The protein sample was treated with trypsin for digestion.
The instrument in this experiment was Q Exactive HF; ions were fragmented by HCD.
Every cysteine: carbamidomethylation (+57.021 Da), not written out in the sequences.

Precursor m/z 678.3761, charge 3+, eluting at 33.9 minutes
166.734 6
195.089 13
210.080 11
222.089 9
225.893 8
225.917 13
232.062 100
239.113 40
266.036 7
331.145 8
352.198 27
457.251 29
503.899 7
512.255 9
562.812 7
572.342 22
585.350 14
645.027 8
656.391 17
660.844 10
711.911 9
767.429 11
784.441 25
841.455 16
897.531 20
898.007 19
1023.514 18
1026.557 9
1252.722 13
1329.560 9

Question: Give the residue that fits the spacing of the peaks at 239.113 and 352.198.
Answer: The difference is 113.085, which corresponds to leucine or isoleucine (L/I), residue mass 113.084.

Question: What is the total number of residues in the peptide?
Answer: 19 residues long.

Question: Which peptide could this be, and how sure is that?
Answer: THLMQAVGNALLQAKPNAR (confidence 0.99)

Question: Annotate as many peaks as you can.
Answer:
- b2, 239.113
- y4, 457.251
- b3, 352.198
- y7, 784.441
- y8, 897.531
- y17^2, 898.007
- b10, 1023.514
- y6, 656.391
- y16^2, 841.455
- y5, 585.350
- y12, 1252.722
- y7-17, 767.429
- y14^2, 711.911
- b10^2, 512.255
- internal MQA, 331.145

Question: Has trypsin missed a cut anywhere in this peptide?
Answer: No missed sites.